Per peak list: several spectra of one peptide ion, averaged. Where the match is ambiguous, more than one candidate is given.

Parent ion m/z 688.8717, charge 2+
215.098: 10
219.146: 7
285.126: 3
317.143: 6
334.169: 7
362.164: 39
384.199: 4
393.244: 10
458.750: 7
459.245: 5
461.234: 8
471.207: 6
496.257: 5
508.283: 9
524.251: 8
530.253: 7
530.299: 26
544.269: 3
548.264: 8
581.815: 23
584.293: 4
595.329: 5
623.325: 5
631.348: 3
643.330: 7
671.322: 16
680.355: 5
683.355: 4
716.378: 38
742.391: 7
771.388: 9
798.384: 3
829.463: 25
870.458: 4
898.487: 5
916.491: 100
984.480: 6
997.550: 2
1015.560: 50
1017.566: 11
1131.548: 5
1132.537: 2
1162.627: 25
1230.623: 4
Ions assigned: 393.244 = y3 +FVK, 530.299 = y4 +H, 716.378 = y5 +W, 829.463 = y6 +L, 916.491 = y7 +S, 458.750 = y7^2, 1015.560 = y8 +V, 508.283 = y8^2, 1162.627 = y9 +F, 581.815 = y9^2, 631.348 = y10^2 +V, 215.098 = b2 +DV, 362.164 = b3 +F, 461.234 = b4 +V, 548.264 = b5 +S, 984.480 = b8 +LWH, 1131.548 = b9 +F, 1230.623 = b10 +V, 898.487 = y7-18, 997.550 = y8-18, 530.253 = b5-18, 643.330 = b6-18, 334.169 = a3, 680.355 = parent-17^2, 285.126 = int HF, 384.199 = int HFV, 471.207 = int WHF, 524.251 = int SLWH, 584.293 = int LWHF, 459.245 = y7^2 13C, 1132.537 = b9 13C
First choice: DVFVSLWHFVK [very strong]
Molecular formula: C69H97N15O15
Theoretical neutral mass: 1375.7289 Da

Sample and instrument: The sample was sourced from Zea mays. Fragmentation mode: CID.